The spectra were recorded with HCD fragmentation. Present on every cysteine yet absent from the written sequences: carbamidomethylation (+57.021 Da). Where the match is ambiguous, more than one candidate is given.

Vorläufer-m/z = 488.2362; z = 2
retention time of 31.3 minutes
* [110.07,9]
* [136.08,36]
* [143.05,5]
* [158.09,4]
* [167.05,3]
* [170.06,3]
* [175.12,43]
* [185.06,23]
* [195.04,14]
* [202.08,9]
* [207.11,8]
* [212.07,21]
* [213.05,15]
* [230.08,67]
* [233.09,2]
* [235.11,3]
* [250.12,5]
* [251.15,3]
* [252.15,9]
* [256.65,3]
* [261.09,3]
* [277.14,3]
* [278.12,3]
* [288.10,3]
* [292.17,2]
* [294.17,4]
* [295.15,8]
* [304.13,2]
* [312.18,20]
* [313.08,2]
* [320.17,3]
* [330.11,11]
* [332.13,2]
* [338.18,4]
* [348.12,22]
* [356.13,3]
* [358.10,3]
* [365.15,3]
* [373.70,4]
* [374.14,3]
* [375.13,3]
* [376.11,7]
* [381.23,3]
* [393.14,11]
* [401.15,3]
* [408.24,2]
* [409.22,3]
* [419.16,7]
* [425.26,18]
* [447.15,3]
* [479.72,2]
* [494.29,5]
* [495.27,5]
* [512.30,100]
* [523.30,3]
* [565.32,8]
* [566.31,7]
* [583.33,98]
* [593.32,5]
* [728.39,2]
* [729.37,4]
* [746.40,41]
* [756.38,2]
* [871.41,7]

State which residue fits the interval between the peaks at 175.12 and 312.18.
The step is 137.06; histidine (H) has residue mass 137.06 and matches it.

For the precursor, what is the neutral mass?
974.458 Da. Working: subtract the proton mass 1.00728 from the m/z, then multiply by 2.

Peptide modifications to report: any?
No, there is none to report.

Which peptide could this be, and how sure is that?
DNYASLHR
ID confidence: 99%

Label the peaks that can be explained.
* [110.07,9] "immonium H"
* [136.08,36] "immonium Y"
* [143.05,5] "?"
* [158.09,4] "y1-NH3"
* [167.05,3] "?"
* [170.06,3] "?"
* [175.12,43] "y1"
* [185.06,23] "?"
* [195.04,14] "?"
* [202.08,9] "a2"
* [207.11,8] "int(YA-CO)"
* [212.07,21] "b2-H2O"
* [213.05,15] "b2-NH3"
* [230.08,67] "b2"
* [233.09,2] "?"
* [235.11,3] "int(YA)"
* [250.12,5] "?"
* [251.15,3] "int(LH)"
* [252.15,9] "?"
* [256.65,3] "y4++"
* [261.09,3] "?"
* [277.14,3] "?"
* [278.12,3] "?"
* [288.10,3] "?"
* [292.17,2] "y5++"
* [294.17,4] "y2-H2O"
* [295.15,8] "y2-NH3"
* [304.13,2] "?"
* [312.18,20] "y2"
* [313.08,2] "?"
* [320.17,3] "int(SLH-H2O)"
* [330.11,11] "?"
* [332.13,2] "?"
* [338.18,4] "int(SLH)"
* [348.12,22] "?"
* [356.13,3] "?"
* [358.10,3] "?"
* [365.15,3] "a3"
* [373.70,4] "y6++"
* [374.14,3] "?"
* [375.13,3] "b3-H2O"
* [376.11,7] "b3-NH3"
* [381.23,3] "?"
* [393.14,11] "b3"
* [401.15,3] "?"
* [408.24,2] "y3-NH3"
* [409.22,3] "int(ASLH)"
* [419.16,7] "?"
* [425.26,18] "y3"
* [447.15,3] "b4-NH3"
* [479.72,2] "p-NH3++"
* [494.29,5] "y4-H2O"
* [495.27,5] "y4-NH3"
* [512.30,100] "y4"
* [523.30,3] "?"
* [565.32,8] "y5-H2O"
* [566.31,7] "y5-NH3"
* [583.33,98] "y5"
* [593.32,5] "?"
* [728.39,2] "y6-H2O"
* [729.37,4] "y6-NH3"
* [746.40,41] "y6"
* [756.38,2] "?"
* [871.41,7] "?"